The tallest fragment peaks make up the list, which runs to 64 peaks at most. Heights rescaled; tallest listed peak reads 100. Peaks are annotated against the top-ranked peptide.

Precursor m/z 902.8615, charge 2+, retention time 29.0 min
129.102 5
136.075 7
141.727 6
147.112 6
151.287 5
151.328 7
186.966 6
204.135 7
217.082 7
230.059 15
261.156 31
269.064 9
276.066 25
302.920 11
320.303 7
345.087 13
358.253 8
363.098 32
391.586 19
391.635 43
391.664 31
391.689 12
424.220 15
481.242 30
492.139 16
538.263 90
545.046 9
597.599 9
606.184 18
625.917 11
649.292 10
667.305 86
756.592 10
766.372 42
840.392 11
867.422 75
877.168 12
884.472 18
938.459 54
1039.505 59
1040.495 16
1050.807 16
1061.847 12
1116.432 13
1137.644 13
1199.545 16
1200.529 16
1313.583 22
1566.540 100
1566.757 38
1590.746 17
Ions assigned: 129.102 (y1-H2O) | 136.075 (imm. Y) | 147.112 (y1) | 204.135 (y2) | 217.082 (internal SE) | 261.156 (y3) | 276.066 (b2) | 345.087 (b3-H2O) | 363.098 (b3) | 424.220 (y4) | 481.242 (y5) | 492.139 (b4) | 538.263 (y6) | 606.184 (b5) | 667.305 (y7) | 766.372 (y8) | 867.422 (y9) | 938.459 (y10) | 1039.505 (y11) | 1199.545 (y12) | 1313.583 (y13)
Candidates:
1. C[Carbamidomethyl]DSENC[Carbamidomethyl]TATVQ[Deamidated]GGYGGK, probability 99%
Elemental formula: C70H109N21O31S2 | Error: +2.5 ppm | Explained intensity: 56% | Bonds covered: 15 of 16 | From protein: Uncharacterized protein (FUT82_11905, A0AAE6IUL9) | Protein positions: 722-738 | Precursor neutral mass: 1803.708 Da | Residues the ladder does not order: C1-D2

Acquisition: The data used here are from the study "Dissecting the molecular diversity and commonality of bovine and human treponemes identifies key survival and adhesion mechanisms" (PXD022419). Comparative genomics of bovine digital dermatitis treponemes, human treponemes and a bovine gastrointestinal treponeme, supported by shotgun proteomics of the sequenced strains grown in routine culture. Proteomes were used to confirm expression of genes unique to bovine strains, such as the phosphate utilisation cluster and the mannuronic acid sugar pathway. The sample: organism: Treponema phagedenis; material: cell pellet. Protease used: trypsin. The peptides were measured on Q Exactive.